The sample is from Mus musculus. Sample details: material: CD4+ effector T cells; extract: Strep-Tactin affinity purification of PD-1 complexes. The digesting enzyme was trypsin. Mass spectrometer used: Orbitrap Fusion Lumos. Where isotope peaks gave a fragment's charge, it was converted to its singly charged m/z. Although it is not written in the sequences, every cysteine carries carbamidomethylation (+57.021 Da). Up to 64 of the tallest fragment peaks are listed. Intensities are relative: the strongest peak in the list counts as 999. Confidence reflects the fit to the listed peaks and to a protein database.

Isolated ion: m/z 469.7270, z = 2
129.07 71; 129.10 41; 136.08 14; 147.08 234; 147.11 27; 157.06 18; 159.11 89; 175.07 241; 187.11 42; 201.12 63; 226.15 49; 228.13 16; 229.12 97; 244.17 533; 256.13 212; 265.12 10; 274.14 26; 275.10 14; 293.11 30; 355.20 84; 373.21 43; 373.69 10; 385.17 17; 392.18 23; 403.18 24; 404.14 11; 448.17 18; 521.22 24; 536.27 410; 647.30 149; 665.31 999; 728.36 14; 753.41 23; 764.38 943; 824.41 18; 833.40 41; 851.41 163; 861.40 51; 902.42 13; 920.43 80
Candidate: SSVEYEPK
Certainty: very strong
PTMs: none; Monoisotopic mass: 937.4393 Da; Intensity explained: 94%; Bonds covered: 7 of 7; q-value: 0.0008; Specificity: one end was not made by the enzyme; Residues whose order the peaks leave open: none
Peak identities: 147.11 y1 | 244.17 y2 | 373.21 y3 | 536.27 y4 | 665.31 y5 | 764.38 y6 | 851.41 y7 | 175.07 b2 | 274.14 b3 | 403.18 b4 | 129.10 y1-H2O | 226.15 y2-H2O | 355.20 y3-H2O | 647.30 y5-H2O | 373.69 y6-H2O²⁺ | 833.40 y7-H2O | 157.06 b2-H2O | 256.13 b3-H2O | 385.17 b4-H2O | 147.08 a2 | 159.11 int SV-CO | 187.11 int SV | 201.12 int VE-CO | 229.12 int VE | 265.12 int EY-CO | 275.10 int EY-H2O | 293.11 int EY | 392.18 int VEY | 521.22 int VEYE | 136.08 imm(Y)